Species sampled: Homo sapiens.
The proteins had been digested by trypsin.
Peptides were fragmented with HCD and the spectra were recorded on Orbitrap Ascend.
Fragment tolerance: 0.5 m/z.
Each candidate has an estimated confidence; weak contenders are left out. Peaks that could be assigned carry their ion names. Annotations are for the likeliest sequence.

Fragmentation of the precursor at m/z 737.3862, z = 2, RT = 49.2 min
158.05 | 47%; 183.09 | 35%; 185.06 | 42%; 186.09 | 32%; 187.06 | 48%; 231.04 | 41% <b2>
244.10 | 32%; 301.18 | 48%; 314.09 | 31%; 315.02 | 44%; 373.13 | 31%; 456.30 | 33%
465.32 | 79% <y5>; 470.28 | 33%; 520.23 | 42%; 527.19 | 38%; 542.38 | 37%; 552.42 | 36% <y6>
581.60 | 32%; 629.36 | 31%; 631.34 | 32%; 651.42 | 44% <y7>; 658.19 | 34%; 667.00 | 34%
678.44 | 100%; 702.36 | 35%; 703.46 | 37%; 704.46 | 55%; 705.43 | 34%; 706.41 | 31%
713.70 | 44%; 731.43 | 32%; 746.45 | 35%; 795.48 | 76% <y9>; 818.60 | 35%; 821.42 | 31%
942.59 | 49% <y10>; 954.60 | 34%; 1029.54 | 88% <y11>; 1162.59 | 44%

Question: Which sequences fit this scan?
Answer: TETISFGSVSPGGVK[Label:13C(6)15N(2)] (confidence 0.99)

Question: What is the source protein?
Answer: Band 4.1-like protein 3 (EPB41L3, Q9Y2J2), residues 953 to 967.

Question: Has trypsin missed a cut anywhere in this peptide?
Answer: Missed cleavages: none.